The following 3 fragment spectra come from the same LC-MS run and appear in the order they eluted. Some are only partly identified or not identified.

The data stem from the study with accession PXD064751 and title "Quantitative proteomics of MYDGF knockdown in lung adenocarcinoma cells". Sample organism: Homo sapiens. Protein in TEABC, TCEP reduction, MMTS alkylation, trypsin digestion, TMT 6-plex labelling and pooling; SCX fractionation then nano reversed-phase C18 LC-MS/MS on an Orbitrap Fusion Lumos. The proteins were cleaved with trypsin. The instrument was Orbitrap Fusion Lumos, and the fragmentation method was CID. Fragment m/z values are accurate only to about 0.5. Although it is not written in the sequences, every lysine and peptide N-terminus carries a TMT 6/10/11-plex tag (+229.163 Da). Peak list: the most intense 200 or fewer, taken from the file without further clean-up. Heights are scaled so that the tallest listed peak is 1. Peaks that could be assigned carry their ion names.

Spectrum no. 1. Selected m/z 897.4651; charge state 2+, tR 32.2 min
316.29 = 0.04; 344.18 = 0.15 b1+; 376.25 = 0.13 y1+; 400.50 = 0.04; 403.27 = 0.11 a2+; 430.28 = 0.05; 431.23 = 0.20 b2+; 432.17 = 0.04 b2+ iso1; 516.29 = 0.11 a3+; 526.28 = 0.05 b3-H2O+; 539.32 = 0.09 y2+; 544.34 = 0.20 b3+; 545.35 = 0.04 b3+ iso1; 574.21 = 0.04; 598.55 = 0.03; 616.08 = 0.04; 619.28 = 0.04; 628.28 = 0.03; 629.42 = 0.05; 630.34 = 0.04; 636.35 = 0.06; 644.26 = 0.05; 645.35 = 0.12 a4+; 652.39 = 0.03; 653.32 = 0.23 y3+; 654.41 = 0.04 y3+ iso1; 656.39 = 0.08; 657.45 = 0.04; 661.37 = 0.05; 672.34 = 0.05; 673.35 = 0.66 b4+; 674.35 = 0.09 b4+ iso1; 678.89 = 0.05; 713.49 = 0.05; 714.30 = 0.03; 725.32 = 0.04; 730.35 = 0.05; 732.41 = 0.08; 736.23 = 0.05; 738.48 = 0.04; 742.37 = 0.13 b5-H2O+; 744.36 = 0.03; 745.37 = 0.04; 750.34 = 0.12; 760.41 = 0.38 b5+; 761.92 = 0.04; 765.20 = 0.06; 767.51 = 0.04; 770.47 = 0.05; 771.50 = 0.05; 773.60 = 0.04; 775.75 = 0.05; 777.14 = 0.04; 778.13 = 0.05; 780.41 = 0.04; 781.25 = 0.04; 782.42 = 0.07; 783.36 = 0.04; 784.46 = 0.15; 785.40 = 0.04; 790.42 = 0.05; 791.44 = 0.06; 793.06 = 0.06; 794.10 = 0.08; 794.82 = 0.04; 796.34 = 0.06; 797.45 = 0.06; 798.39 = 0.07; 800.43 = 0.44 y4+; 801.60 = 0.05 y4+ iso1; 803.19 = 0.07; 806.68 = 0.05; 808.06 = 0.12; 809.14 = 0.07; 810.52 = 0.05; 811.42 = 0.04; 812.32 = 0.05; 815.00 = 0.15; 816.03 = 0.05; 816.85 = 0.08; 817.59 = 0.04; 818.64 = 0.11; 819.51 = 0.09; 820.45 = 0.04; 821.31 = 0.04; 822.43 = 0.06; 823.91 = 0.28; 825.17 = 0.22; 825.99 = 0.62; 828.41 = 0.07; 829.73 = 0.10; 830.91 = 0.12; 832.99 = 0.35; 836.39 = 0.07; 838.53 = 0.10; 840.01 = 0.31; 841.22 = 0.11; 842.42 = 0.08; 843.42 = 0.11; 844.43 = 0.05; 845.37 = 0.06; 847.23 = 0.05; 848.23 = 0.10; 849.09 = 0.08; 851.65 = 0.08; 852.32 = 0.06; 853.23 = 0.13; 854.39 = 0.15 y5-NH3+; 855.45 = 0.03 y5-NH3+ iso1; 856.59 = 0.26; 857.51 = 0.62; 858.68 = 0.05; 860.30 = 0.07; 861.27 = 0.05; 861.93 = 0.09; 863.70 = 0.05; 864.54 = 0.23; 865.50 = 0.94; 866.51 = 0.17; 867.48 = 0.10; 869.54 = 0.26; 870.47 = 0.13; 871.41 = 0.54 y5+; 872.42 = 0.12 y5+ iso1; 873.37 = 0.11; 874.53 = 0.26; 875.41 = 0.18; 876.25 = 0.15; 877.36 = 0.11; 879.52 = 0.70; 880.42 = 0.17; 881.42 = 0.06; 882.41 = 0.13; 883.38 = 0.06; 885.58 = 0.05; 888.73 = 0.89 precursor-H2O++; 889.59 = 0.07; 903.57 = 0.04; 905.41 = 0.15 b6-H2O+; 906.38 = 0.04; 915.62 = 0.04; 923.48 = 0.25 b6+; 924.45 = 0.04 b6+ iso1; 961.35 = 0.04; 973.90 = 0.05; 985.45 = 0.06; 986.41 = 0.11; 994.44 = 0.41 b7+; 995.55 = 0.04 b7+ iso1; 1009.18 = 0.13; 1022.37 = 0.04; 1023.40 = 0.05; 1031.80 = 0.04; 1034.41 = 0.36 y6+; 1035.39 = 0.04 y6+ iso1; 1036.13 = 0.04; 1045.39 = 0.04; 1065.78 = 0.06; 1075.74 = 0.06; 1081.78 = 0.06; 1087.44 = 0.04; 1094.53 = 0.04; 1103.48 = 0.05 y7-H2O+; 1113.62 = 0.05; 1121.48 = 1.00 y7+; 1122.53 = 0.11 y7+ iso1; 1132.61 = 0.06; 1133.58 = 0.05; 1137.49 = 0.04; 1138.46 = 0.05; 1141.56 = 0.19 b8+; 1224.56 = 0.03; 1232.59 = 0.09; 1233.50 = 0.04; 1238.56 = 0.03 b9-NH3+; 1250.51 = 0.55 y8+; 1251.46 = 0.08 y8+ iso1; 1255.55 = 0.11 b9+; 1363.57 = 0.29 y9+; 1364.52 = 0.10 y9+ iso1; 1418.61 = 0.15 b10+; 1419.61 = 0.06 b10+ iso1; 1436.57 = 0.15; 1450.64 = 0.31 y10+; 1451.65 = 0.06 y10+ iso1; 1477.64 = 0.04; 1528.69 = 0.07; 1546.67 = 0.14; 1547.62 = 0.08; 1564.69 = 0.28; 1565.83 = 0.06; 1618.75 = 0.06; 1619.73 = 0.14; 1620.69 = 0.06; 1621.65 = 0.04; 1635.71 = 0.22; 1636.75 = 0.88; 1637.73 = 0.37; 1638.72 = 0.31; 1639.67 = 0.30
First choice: NSLESYAFNM[Dioxidation]K
Estimated confidence: probable, 90%
Source protein: Heat shock cognate 71 kDa protein (HSPA8, P11142) | Protein positions: 540-550

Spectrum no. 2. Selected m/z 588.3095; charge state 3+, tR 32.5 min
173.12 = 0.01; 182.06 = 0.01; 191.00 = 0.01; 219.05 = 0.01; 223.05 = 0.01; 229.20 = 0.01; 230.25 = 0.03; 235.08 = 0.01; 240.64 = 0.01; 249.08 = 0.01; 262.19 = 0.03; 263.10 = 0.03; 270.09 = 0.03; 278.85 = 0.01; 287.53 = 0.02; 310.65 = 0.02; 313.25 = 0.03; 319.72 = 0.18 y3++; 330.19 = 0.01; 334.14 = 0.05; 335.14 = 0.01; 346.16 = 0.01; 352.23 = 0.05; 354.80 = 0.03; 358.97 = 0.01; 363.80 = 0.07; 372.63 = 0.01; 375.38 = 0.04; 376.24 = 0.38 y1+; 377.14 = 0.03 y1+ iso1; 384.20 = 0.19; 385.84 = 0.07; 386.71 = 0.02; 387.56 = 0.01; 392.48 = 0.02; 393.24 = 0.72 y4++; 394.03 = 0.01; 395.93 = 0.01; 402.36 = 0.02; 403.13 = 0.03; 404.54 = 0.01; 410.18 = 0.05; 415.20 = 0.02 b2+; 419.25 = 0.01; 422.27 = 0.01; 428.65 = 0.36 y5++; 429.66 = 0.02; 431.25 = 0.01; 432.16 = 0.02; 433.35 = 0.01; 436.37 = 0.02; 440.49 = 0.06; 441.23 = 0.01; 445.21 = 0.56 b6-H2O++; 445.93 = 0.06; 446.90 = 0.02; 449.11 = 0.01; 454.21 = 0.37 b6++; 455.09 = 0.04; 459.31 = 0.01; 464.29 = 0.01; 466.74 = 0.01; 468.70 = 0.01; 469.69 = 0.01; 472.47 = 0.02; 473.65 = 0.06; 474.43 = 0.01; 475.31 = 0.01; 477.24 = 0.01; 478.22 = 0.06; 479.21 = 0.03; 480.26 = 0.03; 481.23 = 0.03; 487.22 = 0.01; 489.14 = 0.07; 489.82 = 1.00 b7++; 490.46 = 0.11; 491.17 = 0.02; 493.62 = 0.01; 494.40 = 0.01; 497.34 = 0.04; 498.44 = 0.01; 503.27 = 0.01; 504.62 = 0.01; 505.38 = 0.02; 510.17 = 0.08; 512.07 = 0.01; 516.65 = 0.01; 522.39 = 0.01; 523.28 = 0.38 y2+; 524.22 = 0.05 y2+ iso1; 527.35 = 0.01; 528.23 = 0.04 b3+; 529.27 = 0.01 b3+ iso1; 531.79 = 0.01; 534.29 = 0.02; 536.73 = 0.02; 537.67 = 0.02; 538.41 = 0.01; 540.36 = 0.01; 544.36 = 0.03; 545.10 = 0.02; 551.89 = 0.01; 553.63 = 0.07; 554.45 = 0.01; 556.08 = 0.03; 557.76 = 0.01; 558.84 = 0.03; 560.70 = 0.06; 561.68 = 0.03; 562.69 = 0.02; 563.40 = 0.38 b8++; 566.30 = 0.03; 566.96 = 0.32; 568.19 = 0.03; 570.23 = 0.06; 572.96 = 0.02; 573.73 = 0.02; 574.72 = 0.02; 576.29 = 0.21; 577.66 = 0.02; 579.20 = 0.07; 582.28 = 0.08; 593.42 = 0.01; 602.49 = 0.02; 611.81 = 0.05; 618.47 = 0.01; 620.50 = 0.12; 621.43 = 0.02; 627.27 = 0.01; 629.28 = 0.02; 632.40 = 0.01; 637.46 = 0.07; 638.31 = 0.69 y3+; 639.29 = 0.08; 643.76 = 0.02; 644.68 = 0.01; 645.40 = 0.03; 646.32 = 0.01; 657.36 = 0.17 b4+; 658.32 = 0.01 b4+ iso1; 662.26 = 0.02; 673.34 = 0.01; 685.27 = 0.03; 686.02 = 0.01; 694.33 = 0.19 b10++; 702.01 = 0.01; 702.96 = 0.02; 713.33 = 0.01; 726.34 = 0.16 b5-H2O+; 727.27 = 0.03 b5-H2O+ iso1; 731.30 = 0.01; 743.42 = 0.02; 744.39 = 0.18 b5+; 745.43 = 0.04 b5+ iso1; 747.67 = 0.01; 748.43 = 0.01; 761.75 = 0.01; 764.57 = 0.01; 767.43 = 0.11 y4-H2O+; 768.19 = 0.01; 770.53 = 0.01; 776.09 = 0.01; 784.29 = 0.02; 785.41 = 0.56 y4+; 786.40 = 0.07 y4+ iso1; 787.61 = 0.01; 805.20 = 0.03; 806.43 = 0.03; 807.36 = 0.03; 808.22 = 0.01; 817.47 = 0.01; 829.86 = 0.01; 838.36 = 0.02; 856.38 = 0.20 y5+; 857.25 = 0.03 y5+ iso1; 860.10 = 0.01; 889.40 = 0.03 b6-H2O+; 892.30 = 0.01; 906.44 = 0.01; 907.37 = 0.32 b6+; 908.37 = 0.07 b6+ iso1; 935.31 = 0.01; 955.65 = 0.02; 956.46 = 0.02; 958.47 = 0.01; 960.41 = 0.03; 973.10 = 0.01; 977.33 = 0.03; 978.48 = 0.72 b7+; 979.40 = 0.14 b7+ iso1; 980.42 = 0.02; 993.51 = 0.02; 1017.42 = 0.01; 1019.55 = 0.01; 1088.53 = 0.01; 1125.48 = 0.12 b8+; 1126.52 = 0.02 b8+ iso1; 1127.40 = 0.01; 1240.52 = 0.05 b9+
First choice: NALESYAFN[Deamidated]M[Oxidation]K
Estimated confidence: confident, 99%

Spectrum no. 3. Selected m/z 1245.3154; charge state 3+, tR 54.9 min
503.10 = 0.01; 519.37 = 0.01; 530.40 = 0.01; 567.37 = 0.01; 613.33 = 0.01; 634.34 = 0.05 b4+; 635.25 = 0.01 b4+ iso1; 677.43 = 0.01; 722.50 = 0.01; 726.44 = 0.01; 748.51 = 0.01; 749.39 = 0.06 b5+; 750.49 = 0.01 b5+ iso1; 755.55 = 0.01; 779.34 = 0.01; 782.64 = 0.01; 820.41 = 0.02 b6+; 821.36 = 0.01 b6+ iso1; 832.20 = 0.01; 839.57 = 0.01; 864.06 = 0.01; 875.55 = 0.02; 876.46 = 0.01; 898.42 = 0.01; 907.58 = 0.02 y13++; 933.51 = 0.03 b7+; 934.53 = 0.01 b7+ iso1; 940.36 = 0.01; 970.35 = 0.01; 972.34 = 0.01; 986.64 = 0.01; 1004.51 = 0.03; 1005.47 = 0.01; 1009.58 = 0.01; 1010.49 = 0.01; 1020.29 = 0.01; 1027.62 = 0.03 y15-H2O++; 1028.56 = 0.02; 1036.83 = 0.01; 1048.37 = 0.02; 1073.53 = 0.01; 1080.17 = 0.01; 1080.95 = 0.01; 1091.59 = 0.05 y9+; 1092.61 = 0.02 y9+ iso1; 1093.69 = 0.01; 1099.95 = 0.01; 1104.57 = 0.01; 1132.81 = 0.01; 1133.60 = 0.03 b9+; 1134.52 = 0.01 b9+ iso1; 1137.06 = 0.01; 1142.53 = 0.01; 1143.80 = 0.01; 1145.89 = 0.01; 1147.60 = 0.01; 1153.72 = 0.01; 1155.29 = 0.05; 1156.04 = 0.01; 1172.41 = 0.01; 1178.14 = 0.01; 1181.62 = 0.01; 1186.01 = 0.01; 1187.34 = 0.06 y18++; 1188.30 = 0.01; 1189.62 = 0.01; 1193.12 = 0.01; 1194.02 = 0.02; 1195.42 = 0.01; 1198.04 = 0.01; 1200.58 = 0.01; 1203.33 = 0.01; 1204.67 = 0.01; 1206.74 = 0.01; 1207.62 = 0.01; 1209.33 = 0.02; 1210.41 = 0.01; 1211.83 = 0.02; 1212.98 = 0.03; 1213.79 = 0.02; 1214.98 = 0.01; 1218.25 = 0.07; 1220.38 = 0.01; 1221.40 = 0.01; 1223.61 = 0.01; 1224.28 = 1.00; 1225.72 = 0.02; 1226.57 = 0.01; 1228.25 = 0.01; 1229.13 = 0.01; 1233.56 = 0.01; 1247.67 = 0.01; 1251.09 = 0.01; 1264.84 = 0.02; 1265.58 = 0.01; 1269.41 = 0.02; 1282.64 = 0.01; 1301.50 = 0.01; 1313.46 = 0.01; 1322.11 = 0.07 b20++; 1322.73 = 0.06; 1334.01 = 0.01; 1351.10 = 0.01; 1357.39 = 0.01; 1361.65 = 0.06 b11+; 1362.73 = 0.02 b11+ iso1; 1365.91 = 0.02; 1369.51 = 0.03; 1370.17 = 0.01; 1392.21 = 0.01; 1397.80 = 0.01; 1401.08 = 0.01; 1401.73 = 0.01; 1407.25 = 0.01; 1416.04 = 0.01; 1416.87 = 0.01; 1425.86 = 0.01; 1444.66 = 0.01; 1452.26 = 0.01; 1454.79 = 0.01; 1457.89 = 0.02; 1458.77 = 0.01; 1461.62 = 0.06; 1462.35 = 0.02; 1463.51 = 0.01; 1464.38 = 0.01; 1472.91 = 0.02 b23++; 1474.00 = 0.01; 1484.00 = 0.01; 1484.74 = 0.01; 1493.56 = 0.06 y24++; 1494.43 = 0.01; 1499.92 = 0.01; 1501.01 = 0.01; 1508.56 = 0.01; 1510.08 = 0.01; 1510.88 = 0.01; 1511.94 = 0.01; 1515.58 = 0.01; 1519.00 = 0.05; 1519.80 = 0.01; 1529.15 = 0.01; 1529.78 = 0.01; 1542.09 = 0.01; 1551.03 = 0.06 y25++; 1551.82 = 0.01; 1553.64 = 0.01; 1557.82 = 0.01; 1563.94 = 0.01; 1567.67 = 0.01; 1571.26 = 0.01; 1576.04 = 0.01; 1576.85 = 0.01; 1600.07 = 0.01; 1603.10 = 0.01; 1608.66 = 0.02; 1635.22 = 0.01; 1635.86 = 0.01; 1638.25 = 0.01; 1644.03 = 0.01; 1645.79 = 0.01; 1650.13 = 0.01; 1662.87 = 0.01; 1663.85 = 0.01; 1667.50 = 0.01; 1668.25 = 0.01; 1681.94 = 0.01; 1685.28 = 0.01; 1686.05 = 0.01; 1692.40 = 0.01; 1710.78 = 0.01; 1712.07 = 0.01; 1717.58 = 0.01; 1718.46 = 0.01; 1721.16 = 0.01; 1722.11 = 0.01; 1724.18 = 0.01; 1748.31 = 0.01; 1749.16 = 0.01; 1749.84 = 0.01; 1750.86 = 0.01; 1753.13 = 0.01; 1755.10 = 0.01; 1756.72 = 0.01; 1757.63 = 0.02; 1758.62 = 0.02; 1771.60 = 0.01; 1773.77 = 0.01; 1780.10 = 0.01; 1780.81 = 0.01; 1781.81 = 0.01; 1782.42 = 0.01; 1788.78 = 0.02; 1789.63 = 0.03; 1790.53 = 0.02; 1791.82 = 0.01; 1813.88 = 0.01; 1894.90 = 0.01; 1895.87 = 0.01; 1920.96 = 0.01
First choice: AAFDDAIAELDTLSEESYKDSTLIM[Oxidation]Q[Deamidated]LLR
Estimated confidence: likely, 80%